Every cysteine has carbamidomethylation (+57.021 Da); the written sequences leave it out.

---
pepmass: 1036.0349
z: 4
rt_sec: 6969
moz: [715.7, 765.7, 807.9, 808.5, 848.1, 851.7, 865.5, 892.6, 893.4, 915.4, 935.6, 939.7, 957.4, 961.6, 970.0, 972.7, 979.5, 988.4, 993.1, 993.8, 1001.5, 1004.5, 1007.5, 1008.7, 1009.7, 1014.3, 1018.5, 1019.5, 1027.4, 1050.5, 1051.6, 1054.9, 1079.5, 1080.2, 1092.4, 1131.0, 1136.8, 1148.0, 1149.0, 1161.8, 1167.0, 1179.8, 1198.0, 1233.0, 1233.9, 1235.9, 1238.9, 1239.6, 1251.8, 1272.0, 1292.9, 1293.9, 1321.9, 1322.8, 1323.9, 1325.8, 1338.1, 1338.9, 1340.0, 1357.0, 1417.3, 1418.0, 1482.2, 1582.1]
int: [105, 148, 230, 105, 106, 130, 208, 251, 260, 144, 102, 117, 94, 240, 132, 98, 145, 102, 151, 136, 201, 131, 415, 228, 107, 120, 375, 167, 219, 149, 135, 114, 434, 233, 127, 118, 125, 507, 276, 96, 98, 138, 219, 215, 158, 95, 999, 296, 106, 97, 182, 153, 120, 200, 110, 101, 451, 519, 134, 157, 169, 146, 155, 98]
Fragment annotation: 961.6 = y9 | 1079.5 = y21²⁺ | 1148.0 = y22²⁺ +H | 1338.1 = y26²⁺ | 1417.3 = y28²⁺ +GT | 1238.9 = y36³⁺ | 979.5 = b9 | 1179.8 = b11 +SI | 1582.1 = y31²⁺ or b31-H2O²⁺
Interpretation: DAIKPNLVQSIEGTPALVHGGPFANIAHGCN(deam)SILATETAR, tentative, 60%; DAIKPNLVQSIEGTPALVHGGPFAN(deam)IAHGCNSILATETAR, doubtful, 20%
Localization is not certain.
Precursor neutral mass: 4140.110 Da

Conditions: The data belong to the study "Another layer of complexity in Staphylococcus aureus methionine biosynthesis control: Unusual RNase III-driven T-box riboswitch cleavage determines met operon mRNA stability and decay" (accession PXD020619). The sample was prepared from Staphylococcus aureus subsp. aureus str. Newman. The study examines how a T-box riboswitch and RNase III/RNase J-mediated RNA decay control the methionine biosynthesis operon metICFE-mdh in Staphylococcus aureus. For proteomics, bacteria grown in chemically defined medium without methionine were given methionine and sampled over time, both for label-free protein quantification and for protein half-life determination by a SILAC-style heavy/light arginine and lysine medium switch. Experimental condition: strain: Newman; material: cells; medium: chemically defined medium without methionine; treatment: methionine addition after methionine deprivation; dose: 10 mM methionine; time: 60 min after methionine addition; method: Orbitrap Elite, label-free. Proteins were digested with trypsin. MS2 fragmentation method: CID. Fragment masses are of low resolution, good to about 0.5 m/z.